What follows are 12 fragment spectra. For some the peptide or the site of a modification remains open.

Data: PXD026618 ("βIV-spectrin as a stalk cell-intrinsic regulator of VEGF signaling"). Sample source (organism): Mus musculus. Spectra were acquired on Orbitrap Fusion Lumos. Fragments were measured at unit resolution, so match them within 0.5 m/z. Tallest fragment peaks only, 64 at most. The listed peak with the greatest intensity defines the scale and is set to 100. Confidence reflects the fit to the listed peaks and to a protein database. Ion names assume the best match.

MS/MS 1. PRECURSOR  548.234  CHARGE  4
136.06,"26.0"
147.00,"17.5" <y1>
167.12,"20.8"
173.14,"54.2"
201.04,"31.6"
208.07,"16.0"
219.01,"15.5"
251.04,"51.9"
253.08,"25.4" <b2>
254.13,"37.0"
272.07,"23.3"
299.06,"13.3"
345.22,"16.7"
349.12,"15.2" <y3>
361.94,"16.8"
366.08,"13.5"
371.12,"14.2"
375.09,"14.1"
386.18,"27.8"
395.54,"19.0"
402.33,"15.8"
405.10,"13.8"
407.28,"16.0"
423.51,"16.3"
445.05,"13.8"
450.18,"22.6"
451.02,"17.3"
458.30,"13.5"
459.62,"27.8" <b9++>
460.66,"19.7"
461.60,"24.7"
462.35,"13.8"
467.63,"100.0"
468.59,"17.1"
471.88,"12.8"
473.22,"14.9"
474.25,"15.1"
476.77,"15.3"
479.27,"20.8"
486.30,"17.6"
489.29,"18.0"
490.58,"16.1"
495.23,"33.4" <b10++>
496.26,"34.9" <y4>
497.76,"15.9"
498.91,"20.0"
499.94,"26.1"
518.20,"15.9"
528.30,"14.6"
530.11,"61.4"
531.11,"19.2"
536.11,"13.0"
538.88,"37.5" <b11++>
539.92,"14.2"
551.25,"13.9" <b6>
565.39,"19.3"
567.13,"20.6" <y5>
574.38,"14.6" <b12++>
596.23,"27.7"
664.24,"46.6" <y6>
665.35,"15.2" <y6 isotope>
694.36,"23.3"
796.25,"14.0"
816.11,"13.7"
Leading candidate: HDAGGIHTEASADS(ph)PPAFSDK
Confidence: good, 95%
Not ruled out: none
Monoisotopic mass: 2188.9063 Da
Protein: Tyrosine-protein phosphatase non-receptor type 12 (Ptpn12, P35831)

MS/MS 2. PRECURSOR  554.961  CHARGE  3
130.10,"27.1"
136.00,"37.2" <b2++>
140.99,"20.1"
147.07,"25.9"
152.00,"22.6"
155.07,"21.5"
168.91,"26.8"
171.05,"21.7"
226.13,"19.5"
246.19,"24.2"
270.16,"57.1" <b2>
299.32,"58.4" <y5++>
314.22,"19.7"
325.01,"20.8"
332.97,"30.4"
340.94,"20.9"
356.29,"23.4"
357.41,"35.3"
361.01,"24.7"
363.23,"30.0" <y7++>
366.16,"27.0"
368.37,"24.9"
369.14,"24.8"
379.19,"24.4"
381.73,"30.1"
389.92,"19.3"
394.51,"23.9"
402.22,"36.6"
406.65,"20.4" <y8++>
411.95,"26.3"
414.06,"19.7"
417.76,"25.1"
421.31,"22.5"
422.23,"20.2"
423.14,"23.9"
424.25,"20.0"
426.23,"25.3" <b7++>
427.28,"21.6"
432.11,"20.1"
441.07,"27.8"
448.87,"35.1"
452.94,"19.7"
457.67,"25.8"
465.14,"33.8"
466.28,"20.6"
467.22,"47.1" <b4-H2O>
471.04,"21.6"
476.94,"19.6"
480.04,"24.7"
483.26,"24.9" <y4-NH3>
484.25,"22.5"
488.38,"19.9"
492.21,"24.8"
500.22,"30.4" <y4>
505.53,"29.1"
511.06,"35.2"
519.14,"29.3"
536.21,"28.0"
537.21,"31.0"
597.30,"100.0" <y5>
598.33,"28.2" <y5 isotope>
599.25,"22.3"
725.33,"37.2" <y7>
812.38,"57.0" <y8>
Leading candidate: RLSQQS(ph)ASGAPVLLR
Confidence: tentative, 50%
Not ruled out: RLS(ph)QQSASGAPVLLR (tentative, 45%)
The site of the modification is ambiguous.
Protein: Persulfide dioxygenase ETHE1, mitochondrial (Ethe1, Q9DCM0)

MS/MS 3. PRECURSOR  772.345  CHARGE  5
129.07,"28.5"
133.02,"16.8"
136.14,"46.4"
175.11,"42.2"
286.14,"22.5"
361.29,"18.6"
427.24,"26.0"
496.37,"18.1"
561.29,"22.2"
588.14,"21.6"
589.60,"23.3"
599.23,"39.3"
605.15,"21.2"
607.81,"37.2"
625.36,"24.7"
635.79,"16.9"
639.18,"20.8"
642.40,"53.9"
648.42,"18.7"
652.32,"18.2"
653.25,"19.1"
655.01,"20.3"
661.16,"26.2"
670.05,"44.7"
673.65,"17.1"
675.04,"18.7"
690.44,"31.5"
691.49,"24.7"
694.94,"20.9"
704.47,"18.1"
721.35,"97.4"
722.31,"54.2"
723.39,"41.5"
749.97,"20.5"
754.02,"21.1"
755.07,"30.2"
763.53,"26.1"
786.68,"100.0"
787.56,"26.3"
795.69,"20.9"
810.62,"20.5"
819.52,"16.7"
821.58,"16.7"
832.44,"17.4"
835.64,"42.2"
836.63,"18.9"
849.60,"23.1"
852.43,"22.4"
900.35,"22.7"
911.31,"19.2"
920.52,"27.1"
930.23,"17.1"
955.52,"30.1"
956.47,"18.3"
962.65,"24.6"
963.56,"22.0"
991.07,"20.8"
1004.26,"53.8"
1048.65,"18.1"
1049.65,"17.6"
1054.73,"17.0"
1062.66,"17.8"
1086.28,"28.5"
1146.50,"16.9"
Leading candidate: no reliable match

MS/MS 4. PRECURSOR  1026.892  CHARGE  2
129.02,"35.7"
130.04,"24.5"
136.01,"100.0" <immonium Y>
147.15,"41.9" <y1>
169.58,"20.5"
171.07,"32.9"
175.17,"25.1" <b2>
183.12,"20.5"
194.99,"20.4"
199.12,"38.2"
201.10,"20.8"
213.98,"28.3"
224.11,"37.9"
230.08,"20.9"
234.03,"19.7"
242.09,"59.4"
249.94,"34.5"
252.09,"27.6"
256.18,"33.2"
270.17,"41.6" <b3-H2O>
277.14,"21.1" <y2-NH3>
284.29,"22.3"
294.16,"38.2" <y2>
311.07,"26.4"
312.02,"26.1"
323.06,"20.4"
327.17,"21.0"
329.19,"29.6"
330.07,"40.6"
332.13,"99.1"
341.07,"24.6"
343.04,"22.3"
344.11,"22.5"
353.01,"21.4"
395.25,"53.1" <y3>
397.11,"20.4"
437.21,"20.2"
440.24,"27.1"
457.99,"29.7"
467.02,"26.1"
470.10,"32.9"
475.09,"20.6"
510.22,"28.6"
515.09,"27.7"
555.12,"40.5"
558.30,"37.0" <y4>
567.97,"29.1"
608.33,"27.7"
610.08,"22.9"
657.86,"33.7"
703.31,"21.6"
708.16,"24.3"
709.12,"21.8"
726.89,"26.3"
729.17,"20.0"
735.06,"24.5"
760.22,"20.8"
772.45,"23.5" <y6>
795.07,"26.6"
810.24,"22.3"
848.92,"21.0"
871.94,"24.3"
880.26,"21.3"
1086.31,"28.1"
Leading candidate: SSLT(ph)GSET(ph)DNEDVYTFK
Confidence: speculative, 35%
Not ruled out: SSLTGS(ph)ET(ph)DNEDVYTFK (speculative, 20%); SS(ph)LTGSET(ph)DNEDVYTFK (speculative, 15%); SSLT(ph)GS(ph)ETDNEDVYTFK (speculative, 10%); none of these (speculative, 20%)
The site of the modification is ambiguous.

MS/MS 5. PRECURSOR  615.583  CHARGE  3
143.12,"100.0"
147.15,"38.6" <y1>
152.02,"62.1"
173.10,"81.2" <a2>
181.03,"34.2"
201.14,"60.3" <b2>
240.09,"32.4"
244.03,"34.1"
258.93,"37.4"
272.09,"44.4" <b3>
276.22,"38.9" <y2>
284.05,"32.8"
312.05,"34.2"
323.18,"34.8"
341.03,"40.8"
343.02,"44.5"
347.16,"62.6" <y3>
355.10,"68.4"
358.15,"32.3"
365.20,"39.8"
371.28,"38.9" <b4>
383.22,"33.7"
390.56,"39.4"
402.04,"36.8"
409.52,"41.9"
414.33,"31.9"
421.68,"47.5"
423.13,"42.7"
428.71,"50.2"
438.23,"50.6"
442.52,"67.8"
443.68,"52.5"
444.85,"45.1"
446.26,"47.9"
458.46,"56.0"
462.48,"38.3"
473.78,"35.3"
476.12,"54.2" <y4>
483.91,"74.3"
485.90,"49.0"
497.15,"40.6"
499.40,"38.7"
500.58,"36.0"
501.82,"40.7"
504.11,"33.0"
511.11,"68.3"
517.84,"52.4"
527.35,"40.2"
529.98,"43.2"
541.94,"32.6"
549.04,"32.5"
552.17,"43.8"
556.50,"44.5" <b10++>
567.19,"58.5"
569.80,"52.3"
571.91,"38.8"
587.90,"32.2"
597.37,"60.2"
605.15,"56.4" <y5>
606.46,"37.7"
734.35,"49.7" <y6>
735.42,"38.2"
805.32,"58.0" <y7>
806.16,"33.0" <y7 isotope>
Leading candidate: SLAVS(ph)DEEEAEEEAEK
Confidence: firm, 98%
Not ruled out: none
Monoisotopic mass: 1843.7248 Da
Protein: ATPase MORC2A (Morc2a, Q69ZX6)

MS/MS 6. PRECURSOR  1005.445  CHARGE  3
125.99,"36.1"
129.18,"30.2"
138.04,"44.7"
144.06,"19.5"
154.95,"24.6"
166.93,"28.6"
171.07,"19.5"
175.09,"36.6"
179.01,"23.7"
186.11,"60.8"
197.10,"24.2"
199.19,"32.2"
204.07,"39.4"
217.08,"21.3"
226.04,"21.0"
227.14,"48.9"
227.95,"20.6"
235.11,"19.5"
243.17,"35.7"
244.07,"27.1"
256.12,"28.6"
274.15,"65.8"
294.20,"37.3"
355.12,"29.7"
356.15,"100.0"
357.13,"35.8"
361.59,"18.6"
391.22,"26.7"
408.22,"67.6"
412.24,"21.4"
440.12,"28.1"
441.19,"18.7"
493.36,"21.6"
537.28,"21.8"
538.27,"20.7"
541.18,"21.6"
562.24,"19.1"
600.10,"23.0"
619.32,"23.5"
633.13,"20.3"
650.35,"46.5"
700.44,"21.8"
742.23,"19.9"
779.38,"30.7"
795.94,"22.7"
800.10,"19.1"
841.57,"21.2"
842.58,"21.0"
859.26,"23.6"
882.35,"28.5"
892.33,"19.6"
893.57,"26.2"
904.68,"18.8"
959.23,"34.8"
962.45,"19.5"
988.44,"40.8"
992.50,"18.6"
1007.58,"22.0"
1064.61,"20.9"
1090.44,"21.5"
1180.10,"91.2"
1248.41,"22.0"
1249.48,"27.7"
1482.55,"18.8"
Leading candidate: no peptide assigned

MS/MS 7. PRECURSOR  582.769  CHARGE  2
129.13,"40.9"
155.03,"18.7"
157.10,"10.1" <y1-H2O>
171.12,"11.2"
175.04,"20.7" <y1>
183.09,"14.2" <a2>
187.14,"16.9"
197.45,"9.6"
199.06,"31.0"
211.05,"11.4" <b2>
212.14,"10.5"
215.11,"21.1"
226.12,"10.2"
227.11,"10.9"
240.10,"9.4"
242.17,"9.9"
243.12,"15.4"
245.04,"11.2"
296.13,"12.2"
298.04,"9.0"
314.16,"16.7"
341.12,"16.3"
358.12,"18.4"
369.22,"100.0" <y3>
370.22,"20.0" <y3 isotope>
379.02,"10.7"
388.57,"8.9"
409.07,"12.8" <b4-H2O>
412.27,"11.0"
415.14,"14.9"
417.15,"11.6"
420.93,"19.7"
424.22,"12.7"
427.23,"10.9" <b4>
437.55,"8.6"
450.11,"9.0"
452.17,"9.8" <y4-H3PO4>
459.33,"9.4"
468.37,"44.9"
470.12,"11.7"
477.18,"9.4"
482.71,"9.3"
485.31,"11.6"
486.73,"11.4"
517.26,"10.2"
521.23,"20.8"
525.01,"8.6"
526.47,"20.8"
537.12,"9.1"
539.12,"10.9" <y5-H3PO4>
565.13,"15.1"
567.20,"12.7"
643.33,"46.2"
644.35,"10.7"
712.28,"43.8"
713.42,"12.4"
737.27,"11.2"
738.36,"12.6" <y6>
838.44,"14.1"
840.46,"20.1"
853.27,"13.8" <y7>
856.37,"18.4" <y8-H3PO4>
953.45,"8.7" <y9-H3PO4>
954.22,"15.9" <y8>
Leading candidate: IPTDTST(ph)PPR
Confidence: tentative, 55%
Not ruled out: IPTDTS(ph)TPPR (speculative, 25%); IPTDT(ph)STPPR (speculative, 15%)
The site of the modification is ambiguous.
Protein: Circadian locomoter output cycles protein kaput (Clock, O08785)

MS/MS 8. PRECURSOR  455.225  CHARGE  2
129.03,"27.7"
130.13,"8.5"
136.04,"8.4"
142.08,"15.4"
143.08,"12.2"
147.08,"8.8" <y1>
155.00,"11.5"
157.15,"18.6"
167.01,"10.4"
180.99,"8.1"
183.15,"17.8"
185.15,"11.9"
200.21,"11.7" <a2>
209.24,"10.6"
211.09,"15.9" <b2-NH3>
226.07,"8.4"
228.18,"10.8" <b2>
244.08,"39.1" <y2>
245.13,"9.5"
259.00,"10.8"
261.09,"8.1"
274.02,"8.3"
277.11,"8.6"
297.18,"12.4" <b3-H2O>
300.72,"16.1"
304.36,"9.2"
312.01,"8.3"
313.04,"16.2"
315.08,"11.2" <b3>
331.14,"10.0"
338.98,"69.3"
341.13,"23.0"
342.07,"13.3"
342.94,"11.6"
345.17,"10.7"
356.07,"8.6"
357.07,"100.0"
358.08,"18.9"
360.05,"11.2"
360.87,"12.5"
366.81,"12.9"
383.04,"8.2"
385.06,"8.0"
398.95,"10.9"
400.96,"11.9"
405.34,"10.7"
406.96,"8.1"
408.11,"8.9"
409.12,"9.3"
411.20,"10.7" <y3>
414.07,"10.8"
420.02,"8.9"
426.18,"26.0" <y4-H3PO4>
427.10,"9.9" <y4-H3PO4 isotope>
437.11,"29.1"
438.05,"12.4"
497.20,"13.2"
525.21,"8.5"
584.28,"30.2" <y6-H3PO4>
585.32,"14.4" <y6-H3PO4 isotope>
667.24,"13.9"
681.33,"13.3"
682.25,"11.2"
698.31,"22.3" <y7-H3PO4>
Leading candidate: LNSALS(ph)PK
Confidence: good, 90%
Not ruled out: LNS(ph)ALSPK (speculative, 10%)
The site of the modification is ambiguous.
Monoisotopic mass: 908.4368 Da
Protein: Msx2-interacting protein (Spen, Q62504)

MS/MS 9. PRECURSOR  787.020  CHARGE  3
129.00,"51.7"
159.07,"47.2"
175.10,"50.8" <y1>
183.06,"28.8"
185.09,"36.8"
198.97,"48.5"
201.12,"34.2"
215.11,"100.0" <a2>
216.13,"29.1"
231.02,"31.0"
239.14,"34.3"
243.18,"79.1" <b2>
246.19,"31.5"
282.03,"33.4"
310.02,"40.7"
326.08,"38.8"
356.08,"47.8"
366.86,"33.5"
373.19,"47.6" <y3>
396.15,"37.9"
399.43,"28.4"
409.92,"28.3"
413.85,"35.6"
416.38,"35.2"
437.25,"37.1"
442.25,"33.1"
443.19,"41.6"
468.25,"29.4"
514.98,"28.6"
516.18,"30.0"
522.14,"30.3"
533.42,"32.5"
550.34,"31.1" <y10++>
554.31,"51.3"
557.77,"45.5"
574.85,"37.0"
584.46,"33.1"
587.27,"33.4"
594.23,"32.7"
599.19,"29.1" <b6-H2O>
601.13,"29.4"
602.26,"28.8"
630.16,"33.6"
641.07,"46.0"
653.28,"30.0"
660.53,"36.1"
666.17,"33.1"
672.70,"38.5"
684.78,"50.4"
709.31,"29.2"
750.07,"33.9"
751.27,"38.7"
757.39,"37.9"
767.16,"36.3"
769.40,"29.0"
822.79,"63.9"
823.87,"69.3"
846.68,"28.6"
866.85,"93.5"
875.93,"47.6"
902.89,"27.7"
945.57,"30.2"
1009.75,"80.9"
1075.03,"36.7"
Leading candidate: LEESASFESLS(ph)PSSRPDSPTR
Confidence: fair, 75%
Not ruled out: LEESASFES(ph)LSPSSRPDSPTR (speculative, 10%); LEESASFESLSPSSRPDS(ph)PTR (speculative, 5%)
The site of the modification is ambiguous.
Protein: Adenomatous polyposis coli protein (Apc, Q61315)

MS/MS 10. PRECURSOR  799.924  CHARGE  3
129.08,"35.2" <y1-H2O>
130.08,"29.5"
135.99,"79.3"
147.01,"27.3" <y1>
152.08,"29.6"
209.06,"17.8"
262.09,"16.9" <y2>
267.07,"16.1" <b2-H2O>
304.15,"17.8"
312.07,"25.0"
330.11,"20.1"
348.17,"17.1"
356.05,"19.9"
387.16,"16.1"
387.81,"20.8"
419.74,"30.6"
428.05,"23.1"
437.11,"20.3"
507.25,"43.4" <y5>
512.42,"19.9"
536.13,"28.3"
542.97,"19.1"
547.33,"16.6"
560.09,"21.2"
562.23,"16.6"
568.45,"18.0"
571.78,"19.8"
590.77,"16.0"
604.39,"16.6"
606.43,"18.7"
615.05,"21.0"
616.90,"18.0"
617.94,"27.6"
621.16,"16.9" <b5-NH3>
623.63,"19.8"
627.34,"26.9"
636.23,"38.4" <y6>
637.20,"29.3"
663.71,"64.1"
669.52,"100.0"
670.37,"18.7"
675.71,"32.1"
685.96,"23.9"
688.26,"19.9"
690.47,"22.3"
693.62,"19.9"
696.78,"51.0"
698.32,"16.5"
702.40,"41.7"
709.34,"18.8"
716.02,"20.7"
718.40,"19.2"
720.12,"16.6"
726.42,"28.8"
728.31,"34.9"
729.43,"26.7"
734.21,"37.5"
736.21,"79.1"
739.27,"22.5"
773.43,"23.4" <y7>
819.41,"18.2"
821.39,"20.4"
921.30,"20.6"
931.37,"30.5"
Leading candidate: QRGS(ph)ET(ph)DT(ph)DS(ph)EVHESASDK
Confidence: firm, 98%
Not ruled out: none
Monoisotopic mass: 2396.7485 Da
Protein: Protein PRRC2C (Prrc2c, Q3TLH4)

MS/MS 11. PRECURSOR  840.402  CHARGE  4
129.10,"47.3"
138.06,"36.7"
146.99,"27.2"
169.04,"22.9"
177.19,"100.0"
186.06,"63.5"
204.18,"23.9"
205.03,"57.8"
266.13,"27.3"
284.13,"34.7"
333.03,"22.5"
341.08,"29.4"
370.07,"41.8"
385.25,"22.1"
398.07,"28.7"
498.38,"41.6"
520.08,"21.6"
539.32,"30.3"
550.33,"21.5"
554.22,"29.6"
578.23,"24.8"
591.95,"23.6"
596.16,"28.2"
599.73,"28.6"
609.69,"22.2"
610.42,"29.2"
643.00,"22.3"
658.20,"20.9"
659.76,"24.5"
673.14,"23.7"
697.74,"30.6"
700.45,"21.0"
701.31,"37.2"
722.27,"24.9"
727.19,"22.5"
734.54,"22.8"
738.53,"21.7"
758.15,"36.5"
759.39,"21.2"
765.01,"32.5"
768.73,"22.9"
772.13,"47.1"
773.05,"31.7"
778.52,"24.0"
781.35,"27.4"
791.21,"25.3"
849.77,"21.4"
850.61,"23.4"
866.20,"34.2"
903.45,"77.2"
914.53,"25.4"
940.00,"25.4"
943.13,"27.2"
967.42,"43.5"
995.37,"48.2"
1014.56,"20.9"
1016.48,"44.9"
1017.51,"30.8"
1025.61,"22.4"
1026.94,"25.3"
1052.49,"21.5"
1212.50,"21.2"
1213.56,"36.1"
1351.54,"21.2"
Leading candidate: no confident match

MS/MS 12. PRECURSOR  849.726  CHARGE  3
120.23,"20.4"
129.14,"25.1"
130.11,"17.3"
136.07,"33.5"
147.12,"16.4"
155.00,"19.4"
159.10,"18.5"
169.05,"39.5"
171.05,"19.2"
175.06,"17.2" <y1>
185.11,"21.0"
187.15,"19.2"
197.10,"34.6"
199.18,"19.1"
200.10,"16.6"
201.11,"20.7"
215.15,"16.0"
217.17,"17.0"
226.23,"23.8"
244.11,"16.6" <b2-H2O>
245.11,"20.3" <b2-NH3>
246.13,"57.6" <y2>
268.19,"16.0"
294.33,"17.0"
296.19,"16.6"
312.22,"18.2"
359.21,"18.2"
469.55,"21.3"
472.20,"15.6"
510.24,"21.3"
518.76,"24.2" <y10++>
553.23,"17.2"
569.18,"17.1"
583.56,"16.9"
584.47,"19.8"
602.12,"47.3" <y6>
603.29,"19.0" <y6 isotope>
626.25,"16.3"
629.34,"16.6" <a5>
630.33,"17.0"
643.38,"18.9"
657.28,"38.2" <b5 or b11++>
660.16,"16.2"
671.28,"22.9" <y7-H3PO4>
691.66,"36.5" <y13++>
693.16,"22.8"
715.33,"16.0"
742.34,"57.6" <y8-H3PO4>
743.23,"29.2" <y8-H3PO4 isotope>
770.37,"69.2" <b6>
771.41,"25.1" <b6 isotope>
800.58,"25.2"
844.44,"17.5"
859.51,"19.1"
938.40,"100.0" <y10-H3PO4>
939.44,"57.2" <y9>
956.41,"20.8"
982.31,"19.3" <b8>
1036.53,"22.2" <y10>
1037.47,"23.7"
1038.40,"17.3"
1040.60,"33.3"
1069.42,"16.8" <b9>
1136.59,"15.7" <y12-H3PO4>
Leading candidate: FNEEHIPDSPFVVPVAS(ph)PSGDAR
Confidence: firm, 98%
Not ruled out: none
Monoisotopic mass: 2546.1479 Da
Protein: Filamin-A (Flna, Q8BTM8)